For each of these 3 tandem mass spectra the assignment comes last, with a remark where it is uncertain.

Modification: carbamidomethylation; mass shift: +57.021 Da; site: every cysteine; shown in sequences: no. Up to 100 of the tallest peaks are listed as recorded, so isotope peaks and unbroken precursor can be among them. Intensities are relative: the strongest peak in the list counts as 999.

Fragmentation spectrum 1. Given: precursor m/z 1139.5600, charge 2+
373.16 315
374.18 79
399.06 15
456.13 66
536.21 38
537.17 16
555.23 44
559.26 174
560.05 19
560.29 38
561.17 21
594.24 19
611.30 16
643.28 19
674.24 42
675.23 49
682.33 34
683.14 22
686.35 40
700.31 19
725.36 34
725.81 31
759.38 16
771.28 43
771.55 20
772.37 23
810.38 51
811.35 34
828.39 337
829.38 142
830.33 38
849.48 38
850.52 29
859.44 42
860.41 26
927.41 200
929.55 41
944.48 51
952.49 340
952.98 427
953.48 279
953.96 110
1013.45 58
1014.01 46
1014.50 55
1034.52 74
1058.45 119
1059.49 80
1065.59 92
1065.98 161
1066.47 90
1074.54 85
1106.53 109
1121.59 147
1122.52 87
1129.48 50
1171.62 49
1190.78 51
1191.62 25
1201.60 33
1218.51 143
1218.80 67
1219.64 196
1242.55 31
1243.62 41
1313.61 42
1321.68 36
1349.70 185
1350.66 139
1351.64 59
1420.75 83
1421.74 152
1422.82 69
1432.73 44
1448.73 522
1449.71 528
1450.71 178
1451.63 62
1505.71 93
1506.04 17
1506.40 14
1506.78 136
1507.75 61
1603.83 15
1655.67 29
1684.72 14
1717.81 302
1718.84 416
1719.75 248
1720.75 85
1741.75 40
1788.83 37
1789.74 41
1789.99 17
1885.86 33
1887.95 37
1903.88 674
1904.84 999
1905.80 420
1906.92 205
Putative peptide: HLREGGAQNAALMVGPDADPEK as its M+2 isotope (favoured) or HLREGGAQN[+0.9840]AALMVGPDADPEK as its M+1 isotope (outside chance)
Measured neutral mass: 2277.105 Da (M+2 peak)
Fragment ions for the leading candidate:
y(3): 373.16
y(5): 559.26
y(6): 674.24
y(7): 771.28
y(8): 828.39
y(9): 927.41
y(10): 1058.45
y(11): 1171.62
y(12): 1242.55
y(13): 1313.61
y(20) 2+: 1013.45
b(4): 536.21
b(8): 849.48
b(10): 1034.52
b(12): 1218.51
b(13): 1349.70
b(14): 1448.73
b(15): 1505.71
b(17): 1717.81
b(18): 1788.83
b(19): 1903.88
b(19) 2+: 952.49
b(21) 2+: 1065.98
y(8)-H2O: 810.38
b(12)-NH3: 1201.60
b(19)-H2O: 1885.86
a(13): 1321.68
a(14): 1420.75
y(3) iso1: 374.18
b(4) iso1: 537.17
y(8) iso1: 829.38
y(10) iso1: 1059.49
b(13) iso1: 1350.66
b(14) iso1: 1449.71
b(18) iso1: 1789.74

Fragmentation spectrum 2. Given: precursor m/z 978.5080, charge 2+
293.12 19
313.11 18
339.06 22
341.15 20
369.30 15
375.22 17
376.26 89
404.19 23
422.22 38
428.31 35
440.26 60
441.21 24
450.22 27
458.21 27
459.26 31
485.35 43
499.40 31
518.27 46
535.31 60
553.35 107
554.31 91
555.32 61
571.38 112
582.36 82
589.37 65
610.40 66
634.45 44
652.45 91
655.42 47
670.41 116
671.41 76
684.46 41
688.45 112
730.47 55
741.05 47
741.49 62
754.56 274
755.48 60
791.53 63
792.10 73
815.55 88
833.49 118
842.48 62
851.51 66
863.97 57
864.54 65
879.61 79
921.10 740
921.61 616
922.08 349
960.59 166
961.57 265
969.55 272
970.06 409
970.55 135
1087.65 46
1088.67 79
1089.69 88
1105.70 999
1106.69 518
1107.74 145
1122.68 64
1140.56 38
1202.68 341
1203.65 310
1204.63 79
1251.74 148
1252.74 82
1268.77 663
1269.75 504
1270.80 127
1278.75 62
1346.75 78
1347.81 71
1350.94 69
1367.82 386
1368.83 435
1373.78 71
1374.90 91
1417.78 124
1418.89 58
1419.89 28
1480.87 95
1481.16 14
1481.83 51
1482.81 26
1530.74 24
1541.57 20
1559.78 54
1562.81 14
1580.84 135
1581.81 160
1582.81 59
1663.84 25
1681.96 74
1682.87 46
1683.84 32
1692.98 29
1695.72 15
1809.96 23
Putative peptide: N[+0.9840]GTTTIVYPERIAYTQK (probable)
Chemical formula: C87H138N22O29; Measured neutral mass: 1955.001 Da; Residues whose order the peaks leave open: G2-T4, P9-E10, R11-I12
Fragment ions:
y(3): 376.26
y(5): 610.40
y(7): 879.61
y(9): 1105.70
y(9) 2+: 553.35
y(10): 1268.77
y(11): 1367.82
y(11) 2+: 684.46
y(12): 1480.87
y(12) 2+: 741.05
y(13): 1581.81
y(16) 2+: 921.10
b(4): 375.22
b(6): 589.37
b(7): 688.45
b(8): 851.51
b(12): 1346.75
b(13): 1417.78
b(14): 1580.84
b(15): 1681.96
b(16): 1809.96
y(9)-H2O: 1087.65
y(9)-NH3: 1088.67
y(10)-NH3: 1251.74
b(5)-H2O: 458.21
b(5)-NH3: 459.26
b(6)-H2O: 571.38
b(7)-H2O: 670.41
b(8)-H2O: 833.49
b(14)-H2O: 1562.81
b(15)-H2O: 1663.84
p-H2O 2+: 969.55
y(9) iso1: 1106.69
y(10)-NH3 iso1: 1252.74
y(10) iso1: 1269.75
b(12) iso1: 1347.81
b(13) iso1: 1418.89
y(13) iso1: 1582.81

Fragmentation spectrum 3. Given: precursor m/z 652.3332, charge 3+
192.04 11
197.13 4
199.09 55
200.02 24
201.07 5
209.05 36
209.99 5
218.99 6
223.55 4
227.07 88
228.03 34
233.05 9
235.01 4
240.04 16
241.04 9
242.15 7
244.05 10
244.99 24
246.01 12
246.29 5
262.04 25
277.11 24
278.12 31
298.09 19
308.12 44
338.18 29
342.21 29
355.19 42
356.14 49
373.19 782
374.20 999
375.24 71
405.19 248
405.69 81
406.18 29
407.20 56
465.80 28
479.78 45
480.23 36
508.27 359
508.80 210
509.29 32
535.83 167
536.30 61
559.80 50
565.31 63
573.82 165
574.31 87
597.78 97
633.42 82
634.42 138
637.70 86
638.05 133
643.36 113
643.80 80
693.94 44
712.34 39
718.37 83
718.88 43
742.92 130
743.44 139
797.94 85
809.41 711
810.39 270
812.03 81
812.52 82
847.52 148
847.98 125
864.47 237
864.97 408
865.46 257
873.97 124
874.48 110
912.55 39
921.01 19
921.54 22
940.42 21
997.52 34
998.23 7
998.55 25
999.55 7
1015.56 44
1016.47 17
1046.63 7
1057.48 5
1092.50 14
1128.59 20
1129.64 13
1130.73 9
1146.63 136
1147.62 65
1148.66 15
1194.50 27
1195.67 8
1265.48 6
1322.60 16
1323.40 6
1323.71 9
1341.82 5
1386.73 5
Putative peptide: AHVVILGAGT[-18.0106]GGMPAAYEMK (probable)
Chemical formula: C87H139N23O24S2; Measured neutral mass: 1953.978 Da; Residues whose order the peaks leave open: A1-H2, V4-I5, L6-A8, G9-G11, A15-E18, M19-K20
Fragment ions:
y(2): 278.12
y(6): 712.34
y(7): 809.41
y(7) 2+: 405.19
y(8): 940.42
y(12): 1194.50
y(12) 2+: 597.78
y(15) 2+: 718.37
y(18) 2+: 873.97
b(2): 209.05
b(3): 308.12
b(11) 2+: 479.78
b(12): 1015.56
b(12) 2+: 508.27
b(13): 1146.63
b(13) 2+: 573.82
y(18)-H2O 2+: 864.97
b(8)-H2O: 743.44
b(13)-H2O: 1128.59
b(6) or y(13) 2+: 633.42
y(7) iso1: 810.39
b(12) iso1: 1016.47
b(13)-H2O iso1: 1129.64
b(13) iso1: 1147.62
y(12) iso1: 1195.67

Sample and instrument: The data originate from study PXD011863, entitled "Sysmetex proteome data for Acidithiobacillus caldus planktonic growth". The sample comes from Acidithiobacillus caldus. Proteins were digested with trypsin. For these measurements the instrument was LTQ Orbitrap Elite. Fragments were measured at unit resolution, so match them within 0.5 m/z.